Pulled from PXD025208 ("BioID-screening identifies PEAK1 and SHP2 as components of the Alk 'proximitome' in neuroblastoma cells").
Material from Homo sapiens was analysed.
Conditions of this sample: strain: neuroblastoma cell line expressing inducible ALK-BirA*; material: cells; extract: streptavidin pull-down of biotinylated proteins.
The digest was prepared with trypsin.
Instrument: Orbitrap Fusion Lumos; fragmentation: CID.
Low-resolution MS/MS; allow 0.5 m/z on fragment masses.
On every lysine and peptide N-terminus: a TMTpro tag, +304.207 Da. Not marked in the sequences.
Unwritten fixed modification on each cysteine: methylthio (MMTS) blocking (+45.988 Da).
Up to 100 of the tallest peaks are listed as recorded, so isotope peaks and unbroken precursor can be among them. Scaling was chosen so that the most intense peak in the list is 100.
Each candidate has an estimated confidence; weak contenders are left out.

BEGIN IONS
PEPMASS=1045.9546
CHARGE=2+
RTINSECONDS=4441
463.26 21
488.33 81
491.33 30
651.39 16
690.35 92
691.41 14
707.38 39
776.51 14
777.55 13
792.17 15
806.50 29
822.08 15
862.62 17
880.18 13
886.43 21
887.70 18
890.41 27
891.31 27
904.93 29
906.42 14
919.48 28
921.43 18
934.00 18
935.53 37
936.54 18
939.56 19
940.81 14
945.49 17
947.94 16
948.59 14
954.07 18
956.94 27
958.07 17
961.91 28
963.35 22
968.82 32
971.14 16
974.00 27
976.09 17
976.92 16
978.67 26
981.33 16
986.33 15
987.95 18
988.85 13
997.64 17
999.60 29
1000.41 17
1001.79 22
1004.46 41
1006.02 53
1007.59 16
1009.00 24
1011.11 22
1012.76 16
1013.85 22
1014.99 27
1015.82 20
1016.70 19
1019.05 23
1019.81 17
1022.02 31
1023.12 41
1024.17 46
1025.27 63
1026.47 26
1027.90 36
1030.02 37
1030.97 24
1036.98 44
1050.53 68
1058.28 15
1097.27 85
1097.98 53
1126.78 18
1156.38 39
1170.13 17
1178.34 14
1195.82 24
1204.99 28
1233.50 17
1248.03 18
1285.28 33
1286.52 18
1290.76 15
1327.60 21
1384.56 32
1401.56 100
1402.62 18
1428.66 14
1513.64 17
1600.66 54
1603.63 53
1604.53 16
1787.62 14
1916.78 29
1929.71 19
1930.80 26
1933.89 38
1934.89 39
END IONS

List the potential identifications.
WSEVEDSCDSDAIER (confidence 0.99)

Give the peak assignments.
463.26 is a1; 488.33 is y4; 491.33 is b1; 690.35 is y6; 691.41 is y6 isotope; 707.38 is b3; 806.50 is b4; 935.53 is b5; 936.54 is b5 isotope; 1036.98 is prec-H2O++; 1050.53 is b6; 1156.38 is y10; 1384.56 is y12; 1401.56 is b9; 1402.62 is b9 isotope; 1513.64 is y13; 1600.66 is y14; 1603.63 is b11; 1604.53 is b11 isotope; 1787.62 is b13; 1916.78 is b14

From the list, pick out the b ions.
b1, b3, b4, b5, b6, b9, b11, b13 and b14.

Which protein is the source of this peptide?
Ribosomal protein S6 kinase delta-1 (RPS6KC1, Q96S38), residues 951 to 965.